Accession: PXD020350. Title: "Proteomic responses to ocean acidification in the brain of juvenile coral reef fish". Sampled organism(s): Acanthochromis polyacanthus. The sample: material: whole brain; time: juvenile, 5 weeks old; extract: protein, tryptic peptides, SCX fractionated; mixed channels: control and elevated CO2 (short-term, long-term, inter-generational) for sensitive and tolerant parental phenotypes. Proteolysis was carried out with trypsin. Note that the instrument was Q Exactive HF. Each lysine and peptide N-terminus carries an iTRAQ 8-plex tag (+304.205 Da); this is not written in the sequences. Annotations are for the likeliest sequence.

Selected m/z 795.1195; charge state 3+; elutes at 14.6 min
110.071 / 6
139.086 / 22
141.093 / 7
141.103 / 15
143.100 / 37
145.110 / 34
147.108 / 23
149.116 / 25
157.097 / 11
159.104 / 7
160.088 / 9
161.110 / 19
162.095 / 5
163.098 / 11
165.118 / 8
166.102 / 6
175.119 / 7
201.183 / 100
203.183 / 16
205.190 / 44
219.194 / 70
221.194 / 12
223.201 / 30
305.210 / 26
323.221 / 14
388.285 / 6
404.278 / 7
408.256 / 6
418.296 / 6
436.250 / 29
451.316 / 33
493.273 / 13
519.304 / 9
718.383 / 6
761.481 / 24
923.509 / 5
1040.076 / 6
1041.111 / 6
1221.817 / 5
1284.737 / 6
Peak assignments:
ion	m/z
y(1)+ +K	451.316
y(4)+ +PNV	761.481
b(1)+ +M	436.250
b(2)+ +G	493.273
b(5)+ +PGA	718.383
a(1)+	408.256
whole tag	305.210
Top candidate: MGPGATAGGGEKPNVK, probability 90%
Monoisotopic mass: 2382.3457 Da; Explained intensity: 19%; Cleavages seen: 5 of 15; Organism: Acanthochromis polyacanthus; Measured neutral mass: 2382.337 Da; Order taken from the database: P3-A5, T6-K12, P13-V15